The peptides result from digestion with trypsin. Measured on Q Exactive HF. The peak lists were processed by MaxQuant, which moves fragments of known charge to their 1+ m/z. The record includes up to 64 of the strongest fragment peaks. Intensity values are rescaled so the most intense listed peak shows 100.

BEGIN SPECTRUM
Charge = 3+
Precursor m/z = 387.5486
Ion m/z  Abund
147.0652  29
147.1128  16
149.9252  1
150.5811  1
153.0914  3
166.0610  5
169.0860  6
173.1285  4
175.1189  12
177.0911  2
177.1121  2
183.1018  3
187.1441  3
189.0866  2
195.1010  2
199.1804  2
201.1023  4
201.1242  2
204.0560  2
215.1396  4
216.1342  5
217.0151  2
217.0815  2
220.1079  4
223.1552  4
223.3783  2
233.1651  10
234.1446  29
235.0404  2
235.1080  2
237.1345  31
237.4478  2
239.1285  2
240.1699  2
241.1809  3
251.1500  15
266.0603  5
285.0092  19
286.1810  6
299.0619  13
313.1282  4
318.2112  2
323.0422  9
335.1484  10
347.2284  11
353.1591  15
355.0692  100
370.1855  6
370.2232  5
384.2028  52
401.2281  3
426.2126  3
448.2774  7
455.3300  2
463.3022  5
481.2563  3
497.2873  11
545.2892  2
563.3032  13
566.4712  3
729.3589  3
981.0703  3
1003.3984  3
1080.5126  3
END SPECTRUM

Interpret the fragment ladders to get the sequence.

The precursor sits at m/z 387.5486 with charge 3+, so the neutral mass is 1159.624 Da.

y series | from C-terminus | start H2O + H+ (19.018):
y1 147.1128: +128.0950 = K
y2 234.1446: +87.0318 = S
y3 347.2284: +113.0838 = L/I
y4 448.2774: +101.0490 = T
y5 563.3032: +115.0258 = D
From the last y ion to the whole peptide (MH+): 597.33 = residues left unassigned

b fragments, read from the N-terminus, starting with one proton (1.007):
b2 237.1345: +236.1272 = a gap that may be H + V (this step gives no order)
b3 384.2028: +147.0683 = F
b4 497.2873: +113.0845 = L/I

The complement of y 563.3032 lies 101.05 from b 497.2873: T

From these steps alone: (236.1272 Da)FLTDTLSK. Each L may be isoleucine.

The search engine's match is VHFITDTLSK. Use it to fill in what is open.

- VH: calculated 236.127, observed 236.1272
Its calculated mass is 1159.624 Da, and the precursor gives 1159.624.

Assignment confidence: very strong, 99%
Ions assigned: y1 = 147.1128 | y2-H2O = 216.1342 | y2 = 234.1446 | b2 = 237.1345 | y3 = 347.2284 | b3 = 384.2028 | y4 = 448.2774 | b4 = 497.2873 | y5-H2O = 545.2892 | y5 = 563.3032